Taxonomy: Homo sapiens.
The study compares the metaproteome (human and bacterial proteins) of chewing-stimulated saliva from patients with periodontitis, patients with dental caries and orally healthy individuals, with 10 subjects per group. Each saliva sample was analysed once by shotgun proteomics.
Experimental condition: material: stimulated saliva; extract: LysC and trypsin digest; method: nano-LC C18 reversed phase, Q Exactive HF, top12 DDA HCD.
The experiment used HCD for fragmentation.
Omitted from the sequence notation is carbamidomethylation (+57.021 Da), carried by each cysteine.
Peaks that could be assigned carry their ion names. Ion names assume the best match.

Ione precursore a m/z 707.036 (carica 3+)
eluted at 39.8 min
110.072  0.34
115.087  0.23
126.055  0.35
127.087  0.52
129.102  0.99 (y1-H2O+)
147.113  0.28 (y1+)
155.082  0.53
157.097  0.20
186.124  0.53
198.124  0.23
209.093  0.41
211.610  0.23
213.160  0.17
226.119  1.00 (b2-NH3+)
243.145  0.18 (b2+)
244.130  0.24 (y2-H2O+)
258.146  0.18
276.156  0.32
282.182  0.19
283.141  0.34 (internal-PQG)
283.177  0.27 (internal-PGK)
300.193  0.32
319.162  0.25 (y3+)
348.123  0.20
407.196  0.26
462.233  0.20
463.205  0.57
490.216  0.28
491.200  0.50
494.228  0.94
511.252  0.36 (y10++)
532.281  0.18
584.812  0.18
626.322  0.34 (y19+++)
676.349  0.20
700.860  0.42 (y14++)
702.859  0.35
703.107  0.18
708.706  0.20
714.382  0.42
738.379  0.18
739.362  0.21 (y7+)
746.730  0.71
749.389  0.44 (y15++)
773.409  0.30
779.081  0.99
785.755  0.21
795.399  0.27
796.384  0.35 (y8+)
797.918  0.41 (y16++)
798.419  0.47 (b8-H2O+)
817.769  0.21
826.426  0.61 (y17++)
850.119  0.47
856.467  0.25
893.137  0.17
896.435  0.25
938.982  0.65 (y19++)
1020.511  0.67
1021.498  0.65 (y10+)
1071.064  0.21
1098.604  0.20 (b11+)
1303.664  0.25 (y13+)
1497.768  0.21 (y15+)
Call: NKPQGPPPPGKPQGPPPQ(+0.98)GDK
Confidence: 55%
Runners-up: NKPQGPPPPGKPQ(+0.98)GPPPQGDK (40%)
The doubt is over which residue is modified.
Neutral mass: 2118.086 Da